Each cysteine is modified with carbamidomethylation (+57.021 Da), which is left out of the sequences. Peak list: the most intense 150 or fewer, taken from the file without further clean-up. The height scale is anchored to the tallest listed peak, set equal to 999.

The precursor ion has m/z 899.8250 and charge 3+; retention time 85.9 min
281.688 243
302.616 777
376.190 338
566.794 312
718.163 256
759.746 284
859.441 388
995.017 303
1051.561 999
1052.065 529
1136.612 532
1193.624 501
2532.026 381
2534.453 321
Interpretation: TPLNGILGTIPFILDTQLDTDQRR [0.90]
Modified residues: none; Formula: C119H197N33O38; Mass error: +1.3 ppm; Matched intensity: 53%; Bond coverage: 5 of 23; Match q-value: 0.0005; Taxon: Aspergillus brasiliensis; Residues the ladder does not order: T1-L3, G5-I6, G8-I10, P11-R24
Peak annotations: 859.441 is y14 2+; 995.017 is y17 2+; 1051.561 is y18 2+; 1136.612 is y20 2+; 1193.624 is y21 2+; 1052.065 is y18 2+ M+1

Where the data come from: The sample was obtained from Aspergillus brasiliensis CBS 101740. Sample details: strain: CBS 101740; material: conidia; treatment: untreated control; dose: 0 J/cm2. The proteins were cleaved with trypsin. Mass spectrometer: Q Exactive HF.